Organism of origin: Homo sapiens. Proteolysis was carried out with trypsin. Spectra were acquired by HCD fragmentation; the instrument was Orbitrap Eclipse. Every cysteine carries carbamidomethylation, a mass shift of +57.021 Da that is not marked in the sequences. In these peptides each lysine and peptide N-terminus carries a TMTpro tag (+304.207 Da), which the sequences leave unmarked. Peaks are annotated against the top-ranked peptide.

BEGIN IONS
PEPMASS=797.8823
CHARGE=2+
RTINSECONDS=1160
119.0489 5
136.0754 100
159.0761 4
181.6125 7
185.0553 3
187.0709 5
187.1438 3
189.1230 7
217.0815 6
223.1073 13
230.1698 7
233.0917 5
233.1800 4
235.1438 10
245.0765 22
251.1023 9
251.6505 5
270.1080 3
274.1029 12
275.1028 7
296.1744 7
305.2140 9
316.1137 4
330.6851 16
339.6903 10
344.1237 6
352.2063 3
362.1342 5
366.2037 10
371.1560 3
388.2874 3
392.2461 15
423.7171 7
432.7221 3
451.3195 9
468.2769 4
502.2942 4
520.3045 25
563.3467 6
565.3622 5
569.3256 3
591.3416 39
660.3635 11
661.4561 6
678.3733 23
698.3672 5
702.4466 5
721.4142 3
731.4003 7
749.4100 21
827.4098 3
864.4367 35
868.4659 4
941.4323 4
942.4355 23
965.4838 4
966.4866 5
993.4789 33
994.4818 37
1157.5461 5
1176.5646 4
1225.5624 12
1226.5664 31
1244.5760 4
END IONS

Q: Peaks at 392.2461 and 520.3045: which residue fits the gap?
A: Delta = 128.0584; match: glutamine (Q) (residue mass 128.0586).

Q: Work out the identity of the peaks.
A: y2 +VA = 189.1230, b1 +S = 392.2461, b2 +Q = 520.3045, b3 +A = 591.3416, b4 +S = 678.3733, b5 +A = 749.4100, b6 +D = 864.4367, b7 +E = 993.4789, b2-H2O = 502.2942, b4-H2O = 660.3635, b5-H2O = 731.4003, b9-H2O = 1225.5624, a3 = 563.3467, a5 = 721.4142, a7 = 965.4838, int. AS = 159.0761, int. AD = 187.0709, int. DE-CO = 217.0815, int. YS-CO = 223.1073, int. YS-H2O = 233.0917, int. DE = 245.0765, int. YS = 251.1023, int. SAD = 274.1029, int. ADE = 316.1137, imm Y = 136.0754, tag ion = 305.2140, a7 iso1 = 966.4866, b7 iso1 = 994.4818

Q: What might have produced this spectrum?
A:
- SQASADEYSYVA | confident

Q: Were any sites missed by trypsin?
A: It has none.

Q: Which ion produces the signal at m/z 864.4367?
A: m/z 864.4367, ion b6, the first 6 residues (SQASAD), charge 1+.

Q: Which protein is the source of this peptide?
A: Cullin-2 (CUL2, Q13617), residues 734 to 745.

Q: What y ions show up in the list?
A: y2.